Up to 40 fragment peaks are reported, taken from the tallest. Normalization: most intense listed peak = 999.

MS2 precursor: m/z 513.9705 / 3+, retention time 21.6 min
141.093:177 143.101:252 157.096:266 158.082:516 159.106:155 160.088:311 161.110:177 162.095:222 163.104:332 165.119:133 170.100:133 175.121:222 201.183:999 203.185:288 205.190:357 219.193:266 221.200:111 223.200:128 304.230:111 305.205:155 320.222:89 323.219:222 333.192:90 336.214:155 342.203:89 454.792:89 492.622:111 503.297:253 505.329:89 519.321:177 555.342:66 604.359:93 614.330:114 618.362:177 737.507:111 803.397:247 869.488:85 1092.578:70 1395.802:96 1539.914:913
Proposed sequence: (itraq8)-K(itraq8)GNEAVASR
Estimated probability: 95%
Other contenders: n/a
Molecular formula: C51[13C]14H114N20[15N]2O20 | Calculated mass: 1538.8990 Da | Error: -6.1 ppm | Bonds covered: 5 of 8 | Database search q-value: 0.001 | Protein match: Golgi membrane protein 1 (GOLM1, Q8NBJ4) | Protein positions: 180-188 | Protein's organism: Homo sapiens | Observed mass: 1538.890 Da | Residues whose order the peaks leave open: G2-N3, A5-V6, A7-S8
Peak annotations:
175.12  y1
333.19  y3
454.79  b3++
503.30  y5
519.32  b4++
604.36  b6++
614.33  y6-H2O
737.51  b1
803.40  y8
1539.91  p

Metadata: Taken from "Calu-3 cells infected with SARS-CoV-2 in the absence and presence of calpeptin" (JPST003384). Material from Homo sapiens was analysed. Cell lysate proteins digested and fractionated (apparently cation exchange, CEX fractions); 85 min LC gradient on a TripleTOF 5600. Conditions of this sample: strain: Calu-3; material: cells. Enzyme used for proteolysis: trypsin. Analysis was carried out on TripleTOF 5600.